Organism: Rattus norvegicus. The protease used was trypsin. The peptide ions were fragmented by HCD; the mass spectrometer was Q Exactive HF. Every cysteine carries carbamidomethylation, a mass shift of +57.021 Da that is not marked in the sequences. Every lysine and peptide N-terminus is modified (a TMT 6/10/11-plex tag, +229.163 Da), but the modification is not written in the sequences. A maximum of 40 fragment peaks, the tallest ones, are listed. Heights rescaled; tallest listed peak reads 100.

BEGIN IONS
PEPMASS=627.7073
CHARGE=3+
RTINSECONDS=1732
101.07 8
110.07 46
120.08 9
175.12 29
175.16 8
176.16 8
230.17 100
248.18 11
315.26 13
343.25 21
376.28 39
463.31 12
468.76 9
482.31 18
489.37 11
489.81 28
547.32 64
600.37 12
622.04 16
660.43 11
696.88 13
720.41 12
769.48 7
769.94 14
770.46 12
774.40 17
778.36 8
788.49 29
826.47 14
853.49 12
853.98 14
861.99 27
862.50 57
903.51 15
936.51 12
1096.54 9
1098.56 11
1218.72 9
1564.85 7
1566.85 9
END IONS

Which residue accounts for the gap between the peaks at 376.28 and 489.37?
The interval measures 113.09 and matches leucine or isoleucine (L/I), residue mass 113.08.

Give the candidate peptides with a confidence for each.
LYKDDQGNLK
Estimated confidence: very strong, 99%

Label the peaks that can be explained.
101.07: imm(Q); 230.17: whole tag; 315.26: a1; 343.25: b1; 376.28: y1; 489.37: y2; 489.81: b4^2; 547.32: b5^2; 622.04: prec-NH3^3; 660.43: y4; 696.88: b8^2; 769.94: y9^2; 788.49: y5; 903.51: y6

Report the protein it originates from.
17S U2 SnRNP complex component HTATSF1 (Htatsf1, A6KSQ2), residues 172 to 181.